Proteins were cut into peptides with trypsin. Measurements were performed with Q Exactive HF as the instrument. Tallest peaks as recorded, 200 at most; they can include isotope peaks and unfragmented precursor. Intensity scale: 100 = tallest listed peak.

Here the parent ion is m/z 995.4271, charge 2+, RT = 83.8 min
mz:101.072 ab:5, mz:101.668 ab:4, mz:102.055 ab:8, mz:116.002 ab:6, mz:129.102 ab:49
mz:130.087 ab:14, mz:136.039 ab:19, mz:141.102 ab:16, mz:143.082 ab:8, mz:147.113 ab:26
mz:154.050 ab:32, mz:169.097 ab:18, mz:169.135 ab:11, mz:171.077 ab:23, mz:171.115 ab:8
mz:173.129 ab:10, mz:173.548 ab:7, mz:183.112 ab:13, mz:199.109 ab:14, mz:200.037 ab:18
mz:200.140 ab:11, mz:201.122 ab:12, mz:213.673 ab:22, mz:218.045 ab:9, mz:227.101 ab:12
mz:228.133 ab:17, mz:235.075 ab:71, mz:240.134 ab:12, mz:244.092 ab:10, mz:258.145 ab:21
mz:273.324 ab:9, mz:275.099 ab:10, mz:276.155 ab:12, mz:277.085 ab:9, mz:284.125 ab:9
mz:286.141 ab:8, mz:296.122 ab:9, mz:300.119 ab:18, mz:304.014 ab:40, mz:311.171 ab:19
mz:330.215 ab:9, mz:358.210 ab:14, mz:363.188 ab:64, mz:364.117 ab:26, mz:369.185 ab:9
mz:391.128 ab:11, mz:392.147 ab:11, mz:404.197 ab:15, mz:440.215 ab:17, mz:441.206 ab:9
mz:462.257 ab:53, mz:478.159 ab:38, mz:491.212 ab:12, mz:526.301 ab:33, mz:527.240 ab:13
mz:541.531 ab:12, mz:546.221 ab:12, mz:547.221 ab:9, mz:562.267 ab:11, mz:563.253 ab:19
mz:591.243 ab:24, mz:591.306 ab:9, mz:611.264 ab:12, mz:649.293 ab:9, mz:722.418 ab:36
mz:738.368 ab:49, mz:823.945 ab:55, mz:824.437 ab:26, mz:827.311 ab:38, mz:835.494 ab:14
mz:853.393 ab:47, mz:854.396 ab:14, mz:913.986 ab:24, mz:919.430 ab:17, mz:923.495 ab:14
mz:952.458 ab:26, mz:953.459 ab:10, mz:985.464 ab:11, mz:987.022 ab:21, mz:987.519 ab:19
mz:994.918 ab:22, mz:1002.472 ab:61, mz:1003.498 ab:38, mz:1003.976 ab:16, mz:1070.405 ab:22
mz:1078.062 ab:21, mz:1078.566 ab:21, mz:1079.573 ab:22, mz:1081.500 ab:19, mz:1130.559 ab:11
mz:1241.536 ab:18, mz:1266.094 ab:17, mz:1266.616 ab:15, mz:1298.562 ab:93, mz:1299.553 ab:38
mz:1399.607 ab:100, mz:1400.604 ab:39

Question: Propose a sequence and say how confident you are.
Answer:
1. SM[+15.9949]ENLTGC[+57.0215]EVDFEVSEK [0.99]

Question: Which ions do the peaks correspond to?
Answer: {"1399.61": "y12", "1298.56": "y11", "235.08": "b2", "363.19": "y3", "462.26": "y4", "129.10": "y1-18", "738.37": "y6", "853.39": "y7", "1400.60": "y12+i", "478.16": "b4", "952.46": "y8", "147.11": "y1", "364.12": "b3", "591.24": "b5", "171.08": "b2-64", "258.15": "y2-18", "563.25": "a5", "1081.50": "y9", "300.12": "b3-64", "1241.54": "y10", "854.40": "y7+i", "130.09": "y1-17", "276.16": "y2", "491.21": "internal EVDF", "391.13": "internal M[+15.9949]EN", "392.15": "internal DFE", "953.46": "y8+i", "102.06": "Imm-E"}

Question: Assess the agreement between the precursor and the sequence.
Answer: Calculated m/z: 995.4244; error: +2.7 ppm.

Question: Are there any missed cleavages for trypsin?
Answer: Missed cleavages: none.